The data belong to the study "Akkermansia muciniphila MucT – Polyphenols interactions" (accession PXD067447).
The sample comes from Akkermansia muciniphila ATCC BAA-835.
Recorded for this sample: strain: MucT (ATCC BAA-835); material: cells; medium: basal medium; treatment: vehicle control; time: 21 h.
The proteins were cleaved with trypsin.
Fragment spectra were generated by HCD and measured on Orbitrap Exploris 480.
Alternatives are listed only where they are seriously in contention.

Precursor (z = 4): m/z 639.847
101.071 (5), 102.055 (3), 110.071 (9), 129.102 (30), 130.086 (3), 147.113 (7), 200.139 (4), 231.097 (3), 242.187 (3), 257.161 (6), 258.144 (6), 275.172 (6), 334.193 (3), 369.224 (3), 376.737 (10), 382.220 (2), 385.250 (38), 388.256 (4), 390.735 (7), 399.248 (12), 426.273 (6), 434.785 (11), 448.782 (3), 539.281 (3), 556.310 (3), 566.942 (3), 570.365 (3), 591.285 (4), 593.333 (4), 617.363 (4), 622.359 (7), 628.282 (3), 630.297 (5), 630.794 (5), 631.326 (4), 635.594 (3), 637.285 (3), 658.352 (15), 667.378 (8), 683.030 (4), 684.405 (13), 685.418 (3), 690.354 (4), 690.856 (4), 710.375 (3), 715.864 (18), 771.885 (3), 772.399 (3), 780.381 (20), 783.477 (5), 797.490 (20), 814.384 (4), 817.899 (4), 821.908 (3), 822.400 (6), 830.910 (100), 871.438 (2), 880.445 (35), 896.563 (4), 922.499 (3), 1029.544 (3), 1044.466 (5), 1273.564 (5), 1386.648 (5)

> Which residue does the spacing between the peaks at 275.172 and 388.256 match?
The gap equals 113.084 and corresponds to leucine or isoleucine (L/I), which has a residue mass of 113.084.

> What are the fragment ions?
830.910	y14++
880.445	y15++
129.102	y1-H2O
780.381	y13++
797.490	b7
715.864	y12++
658.352	y11++
684.405	b6
399.248	b7++
667.378	b6-NH3
390.735	b7-NH3++
147.113	y1
258.144	y2-NH3
275.172	y2
822.400	y14-NH3++
257.161	y2-H2O
101.071	imm(Q)
896.563	b8
617.363	y5
200.139	internal-KA
388.256	y3
102.055	imm(E)
570.365	b5
334.193	b6-NH3++
635.594	precursor-NH3++++
821.908	y14-H2O++
130.086	y1-NH3
448.782	b8++
242.187	b2
772.399	y20+++
231.097	internal-TE
871.438	y15-H2O++

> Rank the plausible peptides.
KLKAENIVTEDGQRDLETQIQK
Chance of being right: 99%
Other candidates: none

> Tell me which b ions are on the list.
b2, b5, b6, b7 and b8.

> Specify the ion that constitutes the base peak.
The peak at m/z 830.910 is the ion y14++, which here means the last 14 residues (TEDGQRDLETQIQK), charge 2+.

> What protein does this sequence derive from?
Ribosome-recycling factor (frr, B2UKL9), residues 144 to 165.